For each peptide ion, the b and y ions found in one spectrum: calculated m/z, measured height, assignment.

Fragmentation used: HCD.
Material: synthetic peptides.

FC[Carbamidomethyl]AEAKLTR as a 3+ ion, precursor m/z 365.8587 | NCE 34
m=175.119;h=100 "y1"
m=276.167;h=14 "y2"
m=294.695;h=17 "y5++"
m=389.251;h=57 "y3"
m=394.735;h=17 "y7++"
m=474.750;h=21 "y8++"
m=517.346;h=33 "y4"
m=588.383;h=53 "y5"
m=717.425;h=39 "y6"
m=788.462;h=15 "y7"

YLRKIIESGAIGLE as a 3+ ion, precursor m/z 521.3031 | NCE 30
m=148.060;h=100 "y1"
m=261.145;h=12 "y2"
m=277.155;h=3 "b2"
m=318.166;h=3 "y3"
m=431.250;h=1 "y4"
m=433.256;h=3 "b3"
m=458.784;h=2 "b7++"
m=502.300;h=2 "b8++"
m=530.811;h=5 "b9++"
m=561.351;h=1 "b4"
m=566.330;h=30 "b10++"
m=622.872;h=8 "b11++"
m=643.377;h=2 "y12++"
m=651.382;h=34 "b12++"
m=674.435;h=2 "b5"
m=699.919;h=1 "y13++"
m=707.924;h=6 "b13++"
m=787.519;h=3 "b6"
m=916.561;h=3 "b7"
m=1003.594;h=1 "b8"
m=1060.615;h=2 "b9"
m=1131.652;h=3 "b10"
m=1301.758;h=6 "b12"

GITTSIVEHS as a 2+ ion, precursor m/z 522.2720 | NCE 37
m=106.050;h=8 "y1"
m=171.113;h=50 "b2"
m=243.109;h=100 "y2"
m=272.160;h=12 "b3"
m=372.151;h=35 "y3"
m=471.220;h=44 "y4"
m=584.304;h=22 "y5"
m=671.336;h=48 "y6"
m=772.384;h=24 "y7"
m=873.431;h=34 "y8"

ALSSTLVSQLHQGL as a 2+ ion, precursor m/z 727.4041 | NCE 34
m=132.102;h=7 "y1"
m=185.128;h=92 "b2"
m=189.123;h=2 "y2"
m=272.160;h=33 "b3"
m=317.182;h=16 "y3"
m=359.193;h=2 "b4"
m=441.246;h=1 "y8++"
m=454.241;h=100 "y4"
m=460.240;h=13 "b5"
m=567.325;h=31 "y5"
m=573.324;h=7 "b6"
m=672.393;h=2 "b7"
m=695.383;h=15 "y6"
m=782.416;h=90 "y7"
m=881.484;h=62 "y8"
m=994.568;h=29 "y9"
m=1095.616;h=15 "y10"
m=1182.648;h=11 "y11"
m=1269.680;h=20 "y12"

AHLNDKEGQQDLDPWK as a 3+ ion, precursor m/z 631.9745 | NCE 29
m=147.113;h=15 "y1"
m=209.103;h=77 "b2"
m=322.187;h=21 "b3"
m=333.192;h=11 "y2"
m=404.701;h=1 "b7++"
m=430.245;h=100 "y3"
m=436.230;h=4 "b4"
m=497.241;h=3 "b9++"
m=545.272;h=6 "y4"
m=551.257;h=6 "b5"
m=561.270;h=4 "b10++"
m=608.286;h=18 "y10++"
m=618.784;h=11 "b11++"
m=658.356;h=8 "y5"
m=672.333;h=5 "y11++"
m=675.326;h=6 "b12++"
m=679.352;h=3 "b6"
m=729.847;h=5 "y12++"
m=732.839;h=44 "b13++"
m=773.383;h=9 "y6"
m=781.366;h=1 "b14++"
m=786.868;h=19 "y13++"
m=808.395;h=3 "b7"
m=843.410;h=42 "y14++"
m=865.416;h=1 "b8"
m=901.441;h=10 "y7"
m=993.475;h=1 "b9"
m=1086.521;h=8 "y9"
m=1215.564;h=4 "y10"

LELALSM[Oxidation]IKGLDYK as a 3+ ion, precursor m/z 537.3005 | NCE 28
m=147.113;h=4 "y1"
m=243.134;h=55 "b2"
m=310.176;h=41 "y2"
m=356.218;h=7 "b3"
m=425.203;h=2 "y3"
m=427.255;h=3 "b4"
m=492.265;h=2 "y8++"
m=535.781;h=12 "y9++"
m=592.323;h=23 "y10++"
m=595.309;h=6 "y5"
m=627.842;h=43 "y11++"
m=650.863;h=1 "b12++"
m=684.384;h=100 "y12++"
m=723.404;h=3 "y6"
m=748.905;h=22 "y13++"
m=836.488;h=3 "y7"
m=983.523;h=2 "y8"
m=1070.555;h=4 "y9"
m=1183.639;h=1 "y10"
m=1254.676;h=1 "y11"

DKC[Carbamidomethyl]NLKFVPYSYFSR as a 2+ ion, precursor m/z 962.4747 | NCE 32
m=175.119;h=19 "y1"
m=244.129;h=7 "b2"
m=404.160;h=11 "b3"
m=409.219;h=3 "y3"
m=518.203;h=6 "b4"
m=572.283;h=5 "y4"
m=631.287;h=15 "b5"
m=659.315;h=4 "y5"
m=759.382;h=9 "b6"
m=840.914;h=17 "y13++"
m=904.961;h=11 "y14++"
m=906.450;h=9 "b7"
m=919.431;h=100 "y7"
m=1005.519;h=14 "b8"
m=1018.499;h=30 "y8"
m=1165.568;h=57 "y9"
m=1293.663;h=29 "y10"
m=1520.790;h=5 "y12"

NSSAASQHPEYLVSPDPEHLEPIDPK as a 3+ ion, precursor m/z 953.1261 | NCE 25
m=147.113;h=4 "y1"
m=202.082;h=3 "b2"
m=244.166;h=100 "y2"
m=359.193;h=3 "y3"
m=360.151;h=1 "b4"
m=431.188;h=2 "b5"
m=474.761;h=2 "y8++"
m=569.329;h=7 "y5"
m=586.752;h=2 "b11++"
m=587.809;h=11 "y10++"
m=643.294;h=4 "b12++"
m=646.279;h=1 "b7"
m=693.849;h=6 "y12++"
m=698.372;h=2 "y6"
m=736.344;h=3 "b14++"
m=737.365;h=7 "y13++"
m=783.338;h=9 "b8"
m=786.899;h=2 "y14++"
m=811.456;h=1 "y7"
m=1038.020;h=3 "y18++"
m=1106.550;h=3 "y19++"
m=1145.025;h=3 "b21++"
m=1174.610;h=3 "y10"
m=1214.095;h=2 "y21++"
m=1307.606;h=14 "b24++"
m=1384.649;h=3 "b13"
m=1386.690;h=5 "y12"
m=1471.681;h=3 "b14"
m=1473.722;h=2 "y13"

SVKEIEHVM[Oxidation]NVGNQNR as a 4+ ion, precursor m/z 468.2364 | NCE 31
m=175.119;h=25 "y1"
m=187.108;h=19 "b2"
m=289.162;h=27 "y2"
m=315.203;h=3 "b3"
m=357.183;h=3 "b9+++"
m=412.219;h=25 "b7++"
m=417.220;h=41 "y3"
m=444.245;h=11 "b4"
m=461.753;h=30 "b8++"
m=531.263;h=49 "y4"
m=535.271;h=48 "b9++"
m=588.285;h=100 "y5"
m=592.292;h=77 "b10++"
m=592.783;h=54 "y10++"
m=641.827;h=3 "b11++"
m=670.337;h=9 "b12++"
m=686.372;h=3 "b6"
m=687.353;h=3 "y6"
m=823.431;h=14 "b7"
m=922.499;h=8 "b8"

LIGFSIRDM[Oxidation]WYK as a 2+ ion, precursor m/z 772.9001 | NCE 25
m=147.113;h=32 "y1"
m=227.175;h=30 "b2"
m=284.197;h=16 "b3"
m=310.176;h=37 "y2"
m=496.255;h=6 "y3"
m=518.297;h=5 "b5"
m=525.276;h=5 "b9++"
m=618.316;h=17 "b10++"
m=631.305;h=17 "y9++"
m=643.291;h=50 "y4"
m=659.816;h=100 "y10++"
m=699.847;h=19 "b11++"
m=716.358;h=26 "y11++"
m=902.509;h=60 "b8"
m=1049.545;h=9 "b9"
m=1114.535;h=17 "y8"
m=1235.624;h=30 "b10"
m=1318.625;h=53 "y10"
m=1398.688;h=45 "b11"

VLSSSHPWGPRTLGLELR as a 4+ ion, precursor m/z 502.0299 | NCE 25
m=213.160;h=6 "b2"
m=288.203;h=3 "y2"
m=465.602;h=4 "y12+++"
m=511.288;h=3 "y13+++"
m=540.299;h=2 "y14+++"
m=556.333;h=1 "y10++"
m=569.309;h=5 "y15+++"
m=598.320;h=100 "y16+++"
m=636.015;h=31 "y17+++"
m=649.372;h=1 "y11++"
m=697.899;h=15 "y12++"
m=766.428;h=1 "y13++"
m=809.944;h=3 "y14++"
m=853.460;h=1 "y15++"